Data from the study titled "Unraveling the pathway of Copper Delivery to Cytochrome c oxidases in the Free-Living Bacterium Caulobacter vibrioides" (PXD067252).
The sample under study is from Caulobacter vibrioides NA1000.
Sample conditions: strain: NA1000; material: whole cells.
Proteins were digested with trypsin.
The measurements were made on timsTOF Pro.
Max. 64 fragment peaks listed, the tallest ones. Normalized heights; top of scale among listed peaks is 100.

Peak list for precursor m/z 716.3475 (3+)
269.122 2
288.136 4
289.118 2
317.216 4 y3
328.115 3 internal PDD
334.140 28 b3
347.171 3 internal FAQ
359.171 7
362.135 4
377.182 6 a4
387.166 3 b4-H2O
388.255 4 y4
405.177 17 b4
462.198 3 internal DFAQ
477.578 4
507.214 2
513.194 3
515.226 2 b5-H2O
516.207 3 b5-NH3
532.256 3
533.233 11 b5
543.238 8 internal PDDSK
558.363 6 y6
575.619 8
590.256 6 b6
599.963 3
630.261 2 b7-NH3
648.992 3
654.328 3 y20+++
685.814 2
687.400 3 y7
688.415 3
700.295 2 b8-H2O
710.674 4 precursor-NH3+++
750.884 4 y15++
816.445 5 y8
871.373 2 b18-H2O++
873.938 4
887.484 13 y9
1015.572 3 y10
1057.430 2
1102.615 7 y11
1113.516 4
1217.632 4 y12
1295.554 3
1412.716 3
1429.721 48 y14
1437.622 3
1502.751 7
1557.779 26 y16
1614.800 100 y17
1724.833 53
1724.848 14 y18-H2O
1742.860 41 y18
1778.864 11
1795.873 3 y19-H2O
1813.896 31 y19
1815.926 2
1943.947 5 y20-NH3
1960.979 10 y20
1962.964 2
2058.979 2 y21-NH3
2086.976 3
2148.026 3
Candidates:
1. ADFAQGGAPDDSKAEEGLAAVK	0.99
Theoretical neutral mass: 2146.0178 Da
Precursor error: +1.3 ppm
Matched intensity: 74%
Bonds covered: 16 of 21
Organism: Caulobacter vibrioides
Neutral mass: 2146.021 Da
Stretches of unproven order: A1-D2, P9-D10, G17-L18, A20-K22